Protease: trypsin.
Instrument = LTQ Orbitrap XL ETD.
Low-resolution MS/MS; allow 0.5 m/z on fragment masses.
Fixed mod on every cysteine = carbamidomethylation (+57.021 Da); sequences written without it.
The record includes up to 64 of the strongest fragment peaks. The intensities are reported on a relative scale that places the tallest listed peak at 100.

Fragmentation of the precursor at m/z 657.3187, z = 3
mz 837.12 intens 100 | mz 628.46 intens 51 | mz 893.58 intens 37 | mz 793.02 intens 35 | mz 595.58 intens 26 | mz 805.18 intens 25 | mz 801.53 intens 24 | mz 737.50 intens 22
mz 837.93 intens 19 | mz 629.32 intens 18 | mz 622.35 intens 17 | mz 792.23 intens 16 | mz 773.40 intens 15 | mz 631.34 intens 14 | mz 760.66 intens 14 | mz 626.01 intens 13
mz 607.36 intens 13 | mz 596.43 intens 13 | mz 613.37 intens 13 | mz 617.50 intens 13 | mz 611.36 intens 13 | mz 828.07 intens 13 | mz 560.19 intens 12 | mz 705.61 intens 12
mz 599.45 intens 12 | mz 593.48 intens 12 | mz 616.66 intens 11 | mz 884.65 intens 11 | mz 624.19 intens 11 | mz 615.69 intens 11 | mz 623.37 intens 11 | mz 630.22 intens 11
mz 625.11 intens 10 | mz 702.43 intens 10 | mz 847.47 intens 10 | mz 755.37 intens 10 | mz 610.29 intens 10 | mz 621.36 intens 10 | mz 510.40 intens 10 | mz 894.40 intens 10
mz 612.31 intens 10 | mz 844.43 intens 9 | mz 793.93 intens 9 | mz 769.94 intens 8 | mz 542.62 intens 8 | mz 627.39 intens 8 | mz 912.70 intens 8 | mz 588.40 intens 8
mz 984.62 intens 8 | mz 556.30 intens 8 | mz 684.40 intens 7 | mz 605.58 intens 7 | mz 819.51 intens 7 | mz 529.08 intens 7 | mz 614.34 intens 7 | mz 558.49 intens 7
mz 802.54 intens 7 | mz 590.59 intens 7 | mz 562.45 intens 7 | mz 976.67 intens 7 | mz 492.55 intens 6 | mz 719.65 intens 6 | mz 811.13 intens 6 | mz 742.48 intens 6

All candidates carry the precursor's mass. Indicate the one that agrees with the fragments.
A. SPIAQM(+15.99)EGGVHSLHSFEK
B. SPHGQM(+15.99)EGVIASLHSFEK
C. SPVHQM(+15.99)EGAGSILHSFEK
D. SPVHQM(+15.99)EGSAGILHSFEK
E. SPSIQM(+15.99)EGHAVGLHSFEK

It is A, SPIAQM(+15.99)EGGVHSLHSFEK. The counts of b and y ions that match are 15 for A, 7 for B, 6 for C, 6 for D and 9 for E.

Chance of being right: 0.99
Identified fragments: {"510.40": "y4", "542.62": "y9²⁺", "599.45": "y11²⁺", "628.46": "y17³⁺", "737.50": "y13²⁺", "742.48": "y6-H2O", "755.37": "b7-H2O", "773.40": "b7", "801.53": "y14²⁺", "837.12": "y15²⁺", "847.47": "y7", "893.58": "y16²⁺", "912.70": "b17²⁺", "984.62": "y8"}